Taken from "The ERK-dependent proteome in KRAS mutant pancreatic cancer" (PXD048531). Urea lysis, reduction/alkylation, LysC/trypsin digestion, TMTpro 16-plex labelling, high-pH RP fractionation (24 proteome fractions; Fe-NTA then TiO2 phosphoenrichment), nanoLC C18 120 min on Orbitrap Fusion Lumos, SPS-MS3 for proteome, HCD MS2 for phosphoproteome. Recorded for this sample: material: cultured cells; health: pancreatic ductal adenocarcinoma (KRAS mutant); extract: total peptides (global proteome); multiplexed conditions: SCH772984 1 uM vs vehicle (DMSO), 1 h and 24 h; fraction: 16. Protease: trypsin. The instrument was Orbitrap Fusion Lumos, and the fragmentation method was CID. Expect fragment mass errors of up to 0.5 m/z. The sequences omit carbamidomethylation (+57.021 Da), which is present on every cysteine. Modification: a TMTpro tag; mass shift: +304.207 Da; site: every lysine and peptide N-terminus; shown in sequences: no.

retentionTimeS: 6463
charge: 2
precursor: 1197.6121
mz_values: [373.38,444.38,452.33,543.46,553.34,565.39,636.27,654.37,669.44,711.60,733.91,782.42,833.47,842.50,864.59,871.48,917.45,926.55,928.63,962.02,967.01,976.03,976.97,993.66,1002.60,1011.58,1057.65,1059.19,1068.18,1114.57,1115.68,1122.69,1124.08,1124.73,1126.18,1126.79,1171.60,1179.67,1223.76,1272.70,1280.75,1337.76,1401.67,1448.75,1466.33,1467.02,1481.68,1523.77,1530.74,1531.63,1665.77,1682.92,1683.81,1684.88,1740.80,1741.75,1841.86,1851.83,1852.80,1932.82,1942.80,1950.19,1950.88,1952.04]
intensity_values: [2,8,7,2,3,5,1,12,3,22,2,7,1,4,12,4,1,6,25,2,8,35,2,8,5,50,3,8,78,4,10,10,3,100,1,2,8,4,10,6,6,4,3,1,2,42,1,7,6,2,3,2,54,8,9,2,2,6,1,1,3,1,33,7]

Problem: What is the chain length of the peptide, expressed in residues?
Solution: Peptide length = 20 residues.

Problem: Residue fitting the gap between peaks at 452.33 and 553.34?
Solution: The difference is 101.01, which corresponds to threonine (T), residue mass 101.05.

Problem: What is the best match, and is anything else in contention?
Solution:
1. FTTPIEETGGEGCPAVALIQ [almost certain]

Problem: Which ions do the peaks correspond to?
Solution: y3 at 373.38; y4 at 444.38; y5 at 543.46; y7 at 711.60; y8 at 871.48; y9 at 928.63; y10 at 1057.65; y11 at 1114.57; y12 at 1171.60; y13 at 1272.70; y14 at 1401.67; y15 at 1530.74; y17 at 1740.80; y18 at 1841.86; b1 at 452.33; b2 at 553.34; b3 at 654.37; b5 at 864.59; b6 at 993.66; b7 at 1122.69; b8 at 1223.76; b9 at 1280.75; b10 at 1337.76; b11 at 1467.02; b12 at 1523.77; b13 at 1683.81; b15 at 1851.83; b16 at 1950.88; b11-18 at 1448.75; b13-18 at 1665.77; y15 isotope at 1531.63; b13 isotope at 1684.88; y17 isotope at 1741.75; b15 isotope at 1852.80; b16 isotope at 1952.04

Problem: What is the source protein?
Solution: Tumor necrosis factor receptor superfamily member 12A (TNFRSF12A, Q9NP84), residues 110 to 129.

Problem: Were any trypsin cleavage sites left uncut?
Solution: None were missed.

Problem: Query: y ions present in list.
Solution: y3, y4, y5, y7, y8, y9, y10, y11, y12, y13, y14, y15, y17 and y18.